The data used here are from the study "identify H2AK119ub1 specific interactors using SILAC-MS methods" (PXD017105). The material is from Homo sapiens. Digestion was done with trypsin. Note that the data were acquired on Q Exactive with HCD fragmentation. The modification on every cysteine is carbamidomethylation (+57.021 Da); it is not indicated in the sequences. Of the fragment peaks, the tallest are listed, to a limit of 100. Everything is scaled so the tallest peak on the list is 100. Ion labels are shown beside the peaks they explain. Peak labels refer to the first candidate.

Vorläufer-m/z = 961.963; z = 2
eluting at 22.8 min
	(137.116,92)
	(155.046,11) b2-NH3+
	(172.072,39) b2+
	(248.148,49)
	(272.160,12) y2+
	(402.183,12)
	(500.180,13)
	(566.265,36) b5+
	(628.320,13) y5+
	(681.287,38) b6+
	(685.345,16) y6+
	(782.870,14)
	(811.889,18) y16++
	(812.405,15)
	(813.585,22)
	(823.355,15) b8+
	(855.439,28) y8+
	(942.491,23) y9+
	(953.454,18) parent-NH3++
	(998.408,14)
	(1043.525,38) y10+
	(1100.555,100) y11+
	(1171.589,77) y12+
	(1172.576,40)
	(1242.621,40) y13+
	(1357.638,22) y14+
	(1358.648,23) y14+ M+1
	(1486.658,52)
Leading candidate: GNEK(+8)EDAAGTSGLGELNSR(+10)
Estimated probability: 99%
Mods: a heavy SILAC label on K4 and a heavy SILAC label on R19
Monoisotopic mass: 1921.9096 Da
Bonds covered: 12 of 18
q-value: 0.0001
Precursor neutral mass: 1921.911 Da
Residues the ladder does not order: G1-N2, K4-E5, G12-L13, E15-N17, S18-R19